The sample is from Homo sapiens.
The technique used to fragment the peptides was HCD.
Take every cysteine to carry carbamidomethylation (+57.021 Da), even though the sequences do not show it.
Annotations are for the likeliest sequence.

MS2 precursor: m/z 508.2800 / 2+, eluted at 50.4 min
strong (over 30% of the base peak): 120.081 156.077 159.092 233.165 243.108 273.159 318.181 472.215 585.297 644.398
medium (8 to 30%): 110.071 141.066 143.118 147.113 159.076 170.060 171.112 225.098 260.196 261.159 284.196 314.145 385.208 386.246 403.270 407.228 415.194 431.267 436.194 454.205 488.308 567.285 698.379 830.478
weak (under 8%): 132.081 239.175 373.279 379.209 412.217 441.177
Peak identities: 156.077 = y1, 243.108 = y2, 314.145 = y3, 415.194 = y4, 472.215 = y5, 585.297 = y6, 698.379 = y7, 171.112 = b2, 318.181 = b3, 431.267 = b4, 225.098 = y2-H2O, 454.205 = y5-H2O, 567.285 = y6-H2O, 143.118 = a2, 403.270 = a4, 141.066 = int(GT-H2O), 159.076 = int(GT), 233.165 = int(LF-CO), 261.159 = int(LF), 284.196 = int(ILG), 110.071 = Imm-H, 120.081 = Imm-F
Best hit: GLFILGTASH 99%
Mods: none | Chemical formula: C47H74N12O13 | Mass error: -4.3 ppm | Bonds covered: 8 of 9 | Observed mass: 1014.545 Da | Order not fixed by the main ion series: G1-L2